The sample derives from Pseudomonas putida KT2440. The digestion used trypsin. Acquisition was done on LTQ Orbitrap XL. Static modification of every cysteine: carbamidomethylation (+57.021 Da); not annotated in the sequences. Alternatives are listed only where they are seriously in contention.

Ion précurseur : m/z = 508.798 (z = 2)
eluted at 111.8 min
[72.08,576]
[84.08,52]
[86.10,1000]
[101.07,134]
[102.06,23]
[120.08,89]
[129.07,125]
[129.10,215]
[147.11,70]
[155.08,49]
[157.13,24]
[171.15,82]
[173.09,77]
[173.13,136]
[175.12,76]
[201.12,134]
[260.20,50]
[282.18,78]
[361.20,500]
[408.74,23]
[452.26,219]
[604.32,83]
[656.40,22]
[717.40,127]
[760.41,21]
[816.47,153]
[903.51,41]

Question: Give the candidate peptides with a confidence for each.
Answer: ISVLKDWR 99%

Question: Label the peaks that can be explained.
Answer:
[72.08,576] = immonium V
[84.08,52] = immonium K-17
[86.10,1000] = immonium L/I
[101.07,134] = ?
[102.06,23] = ?
[120.08,89] = ?
[129.07,125] = ?
[129.10,215] = ?
[147.11,70] = ?
[155.08,49] = ?
[157.13,24] = ?
[171.15,82] = ?
[173.09,77] = ?
[173.13,136] = a2
[175.12,76] = y1
[201.12,134] = b2
[260.20,50] = ?
[282.18,78] = b3-18
[361.20,500] = y2
[408.74,23] = y6(2+)
[452.26,219] = y7(2+)
[604.32,83] = y4
[656.40,22] = b6
[717.40,127] = y5
[760.41,21] = ?
[816.47,153] = y6
[903.51,41] = y7

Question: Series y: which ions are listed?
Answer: y1, y2, y4, y5, y6 and y7.

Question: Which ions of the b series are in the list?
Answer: b2 and b6.

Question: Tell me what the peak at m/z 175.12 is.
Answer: The peak at m/z 175.12 is the ion y1, which here means the last residue (R), charge 1+.